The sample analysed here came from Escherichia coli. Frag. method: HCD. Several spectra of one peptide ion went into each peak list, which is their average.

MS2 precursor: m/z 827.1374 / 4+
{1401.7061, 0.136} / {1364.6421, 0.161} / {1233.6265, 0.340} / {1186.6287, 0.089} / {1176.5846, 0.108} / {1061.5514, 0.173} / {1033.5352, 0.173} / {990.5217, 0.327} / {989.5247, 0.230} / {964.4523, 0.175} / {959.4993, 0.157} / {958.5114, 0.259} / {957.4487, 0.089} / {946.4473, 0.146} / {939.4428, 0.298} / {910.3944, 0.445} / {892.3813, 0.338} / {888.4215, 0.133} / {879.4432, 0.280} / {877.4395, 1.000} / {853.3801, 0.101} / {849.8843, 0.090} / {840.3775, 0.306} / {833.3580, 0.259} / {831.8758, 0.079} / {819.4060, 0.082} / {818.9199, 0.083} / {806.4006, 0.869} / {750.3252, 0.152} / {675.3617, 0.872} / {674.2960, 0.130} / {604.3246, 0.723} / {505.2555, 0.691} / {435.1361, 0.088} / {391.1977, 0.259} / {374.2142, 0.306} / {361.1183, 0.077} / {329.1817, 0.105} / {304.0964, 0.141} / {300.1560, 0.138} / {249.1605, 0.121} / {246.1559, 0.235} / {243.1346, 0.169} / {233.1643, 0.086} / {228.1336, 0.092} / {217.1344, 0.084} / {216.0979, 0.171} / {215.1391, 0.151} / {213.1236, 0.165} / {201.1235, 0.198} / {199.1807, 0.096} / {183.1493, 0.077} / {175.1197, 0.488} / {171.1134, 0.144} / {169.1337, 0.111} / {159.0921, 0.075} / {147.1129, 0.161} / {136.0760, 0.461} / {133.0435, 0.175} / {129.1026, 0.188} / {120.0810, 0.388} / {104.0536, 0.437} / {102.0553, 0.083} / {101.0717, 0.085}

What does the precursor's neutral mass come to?
Take the m/z, subtract 1.00728, multiply what remains by 4, and you get 3304.520 Da.

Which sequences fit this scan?
1) EAC(cam)PMHLAPTSSTVNTLMMGDALAMAVMQAR: 99%

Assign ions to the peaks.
[(175.1197, "y1"), (246.1559, "y2"), (374.2142, "y3"), (505.2555, "y4"), (604.3246, "y5"), (675.3617, "y6"), (806.4006, "y7"), (877.4395, "y8"), (990.5217, "y9"), (1061.5514, "y10"), (1176.5846, "y11"), (1364.6421, "y13"), (361.1183, "b3"), (910.3944, "b8"), (892.3813, "b8-18"), (840.3775, "b16-18^2"), (102.0553, "a1"), (171.1134, "int(AV)"), (201.1235, "int(TV)"), (215.1391, "int(TL)"), (216.0979, "int(NT)"), (300.1560, "int(DAL)"), (304.0964, "int(MGD)"), (329.1817, "int(NTL)"), (435.1361, "int(MMGD)"), (101.0717, "immonium Q"), (104.0536, "immonium M"), (133.0435, "immonium C(cam)")]

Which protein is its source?
Arabinose 5-phosphate isomerase GutQ (gutQ, P17115), residues 145 to 175.

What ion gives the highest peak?
The identity of the m/z 877.4395 peak is y8: the last 8 residues (AMAVMQAR), charge 1+.

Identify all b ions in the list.
b3 and b8.